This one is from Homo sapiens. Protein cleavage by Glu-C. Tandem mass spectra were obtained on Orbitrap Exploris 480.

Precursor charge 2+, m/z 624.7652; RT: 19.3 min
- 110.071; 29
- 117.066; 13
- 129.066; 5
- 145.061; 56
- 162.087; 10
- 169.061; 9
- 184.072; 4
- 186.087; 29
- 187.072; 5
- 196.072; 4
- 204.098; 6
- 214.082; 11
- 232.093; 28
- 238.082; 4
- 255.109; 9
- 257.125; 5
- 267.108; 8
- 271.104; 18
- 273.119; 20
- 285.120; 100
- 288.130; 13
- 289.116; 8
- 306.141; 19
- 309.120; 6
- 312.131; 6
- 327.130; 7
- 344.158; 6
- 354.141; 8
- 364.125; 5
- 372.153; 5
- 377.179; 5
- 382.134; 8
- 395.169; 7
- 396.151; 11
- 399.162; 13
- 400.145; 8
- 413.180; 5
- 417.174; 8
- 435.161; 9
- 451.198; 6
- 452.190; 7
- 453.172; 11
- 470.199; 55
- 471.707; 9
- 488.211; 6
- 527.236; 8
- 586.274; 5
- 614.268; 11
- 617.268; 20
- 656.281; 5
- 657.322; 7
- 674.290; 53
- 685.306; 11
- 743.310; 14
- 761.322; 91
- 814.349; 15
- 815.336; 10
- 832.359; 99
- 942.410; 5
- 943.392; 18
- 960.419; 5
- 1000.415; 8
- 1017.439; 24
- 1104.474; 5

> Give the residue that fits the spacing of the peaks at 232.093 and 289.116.
The gap equals 57.023 and corresponds to glycine (G), which has a residue mass of 57.021.

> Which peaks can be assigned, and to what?
285.120: y2; 832.359: y8; 761.322: y7; 145.061: b2; 470.199: y4; 674.290: y6; 110.071: immonium H; 186.087: int. GQ; 232.093: b3; 1017.439: y10; 617.268: y5; 273.119: int. SGQ; 943.392: y9-NH3; 271.104: b4-H2O; 814.349: y8-H2O; 743.310: y7-H2O; 117.066: a2; 399.162: b5-H2O; 453.172: y4-NH3; 214.082: b3-H2O; 396.151: y3-NH3; 815.336: y8-NH3; 471.707: y9-H2O²⁺; 255.109: int. SGQ-H2O; 417.174: b5; 289.116: b4; 400.145: b5-NH3; 1000.415: y10-NH3; 267.108: y2-H2O; 452.190: y4-H2O; 395.169: y3-H2O; 204.098: a3; 344.158: int. SGQA; 488.211: b6; 413.180: y3; 1104.474: y11; 257.125: int. GQA; 656.281: y6-H2O; 960.419: y9; 942.410: y9-H2O

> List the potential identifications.
SGSGQASGFGQHE
P(correct): 0.99

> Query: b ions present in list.
b2, b3, b4, b5 and b6.

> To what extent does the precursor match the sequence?
The mass error is -0.7 ppm, as the calculated m/z is 624.7656.

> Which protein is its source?
Hornerin (HRNR, Q86YZ3), residues 809 to 821.